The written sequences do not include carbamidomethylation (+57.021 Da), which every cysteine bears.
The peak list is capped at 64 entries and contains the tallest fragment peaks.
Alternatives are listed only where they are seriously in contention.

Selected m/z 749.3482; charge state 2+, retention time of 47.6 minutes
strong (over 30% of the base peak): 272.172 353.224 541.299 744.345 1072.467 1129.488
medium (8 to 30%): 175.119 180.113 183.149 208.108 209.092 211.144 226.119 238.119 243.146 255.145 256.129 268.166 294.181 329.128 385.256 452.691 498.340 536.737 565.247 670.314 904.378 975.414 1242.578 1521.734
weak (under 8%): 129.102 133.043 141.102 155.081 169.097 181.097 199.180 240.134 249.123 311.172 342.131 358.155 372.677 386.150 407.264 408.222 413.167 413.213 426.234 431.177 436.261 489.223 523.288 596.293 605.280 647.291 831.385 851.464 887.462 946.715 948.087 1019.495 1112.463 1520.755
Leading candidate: ASPLGPACPSAGCPR
Confidence: near certain, 99%
Also possible: none found
Mods: only the fixed ones; Formula: C61H100N20O20S2; Monoisotopic mass: 1496.6864 Da; Precursor mass error: -3.1 ppm; Source protein: Solute carrier family 15 member 3 (SLC15A3, Q8IY34); Protein positions: 136-150; Protein's organism: Homo sapiens; Measured neutral mass: 1496.682 Da; Order not shown by the fragments: A1-S2, S10-A11, G12-C13
Fragment assignments:
y1 175.119
y2 272.172
y4 489.223
y6 647.291
y7 744.345
y7(2+) 372.677
y8 904.378
y8(2+) 452.691
y9 975.414
y10 1072.467
y10(2+) 536.737
y11 1129.488
y11(2+) 565.247
y12 1242.578
y13(2+) 670.314
b3 256.129
b5 426.234
b6 523.288
y2-NH3 255.145
y11-NH3 1112.463
b3-H2O 238.119
b5-H2O 408.222
internal-PA-CO 141.102
internal-GP 155.081
internal-PA 169.097
internal-PL-CO 183.149
internal-PL 211.144
internal-GPA 226.119
internal-PLG 268.166
internal-PAC 329.128
internal-GPAC 386.150
imm(C(cam)) 133.043

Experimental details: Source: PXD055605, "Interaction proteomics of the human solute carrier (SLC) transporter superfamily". organism=Homo sapiens. Doxycycline-induced (1 µg/mL, 24 h) tagged SLC in HEK 293 cells; NP-40 lysis, StrepTactin pulldown, SDS elution, SP3 trypsin/Lys-C digestion, C18 stage-tip; label-free nano-LC-MS/MS on Q Exactive with 50 cm C18 column. Conditions of this sample: strain: HEK 293 Jump In T-REx; material: cells; genotype: overexpression of strep-HA-tagged SLC15A3; treatment: doxycycline induction; dose: 1 µg/mL doxycycline; time: 24 h induction; medium: high-glucose DMEM with 10% FBS; extract: StrepTactin affinity purification. Protease for the digest: trypsin. Instrument and fragmentation method: Q Exactive, HCD.